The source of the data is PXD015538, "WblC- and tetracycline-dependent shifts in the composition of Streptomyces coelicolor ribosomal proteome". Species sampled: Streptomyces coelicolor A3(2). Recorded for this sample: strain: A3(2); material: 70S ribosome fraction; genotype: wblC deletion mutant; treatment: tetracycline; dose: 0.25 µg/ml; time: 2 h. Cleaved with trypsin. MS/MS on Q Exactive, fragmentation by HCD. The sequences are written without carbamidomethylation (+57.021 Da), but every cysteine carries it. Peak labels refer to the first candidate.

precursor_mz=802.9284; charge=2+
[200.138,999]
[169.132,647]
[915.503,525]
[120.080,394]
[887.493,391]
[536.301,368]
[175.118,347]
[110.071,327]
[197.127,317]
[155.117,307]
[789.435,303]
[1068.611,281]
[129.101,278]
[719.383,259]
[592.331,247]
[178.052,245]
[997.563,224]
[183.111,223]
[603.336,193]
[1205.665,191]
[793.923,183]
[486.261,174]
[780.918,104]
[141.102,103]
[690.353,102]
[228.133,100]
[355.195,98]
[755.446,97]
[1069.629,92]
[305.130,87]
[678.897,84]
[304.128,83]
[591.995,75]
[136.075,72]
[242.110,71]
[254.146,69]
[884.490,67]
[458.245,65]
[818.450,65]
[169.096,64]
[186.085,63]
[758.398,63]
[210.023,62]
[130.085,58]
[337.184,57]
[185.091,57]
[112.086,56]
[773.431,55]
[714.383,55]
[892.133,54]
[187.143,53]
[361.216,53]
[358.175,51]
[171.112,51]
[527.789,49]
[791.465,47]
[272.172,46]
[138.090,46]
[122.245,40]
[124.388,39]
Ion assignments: immonium R-NH3 at 112.086; immonium F at 120.080; b2 at 171.112; y1 at 175.118; y3 at 361.216; y9-NH3^2 at 527.789; y9^2 at 536.301; b6 at 690.353; y6 at 719.383; prec-H2O^2 at 793.923; y7 at 818.450; y8 at 915.503
Peptide: LGFTDRPVVVCVSR
ID confidence: 99%
Runners-up: none
Monoisotopic mass: 1603.8504 Da
Error: -5.1 ppm
Explained intensity: 25%
Backbone bonds with an ion: 7 of 13
From protein: phosphatidyl-myo-inositol dimannoside synthase (SCO2132, Q9X7Z1)
Protein positions: 194-207
Organism: Streptomyces coelicolor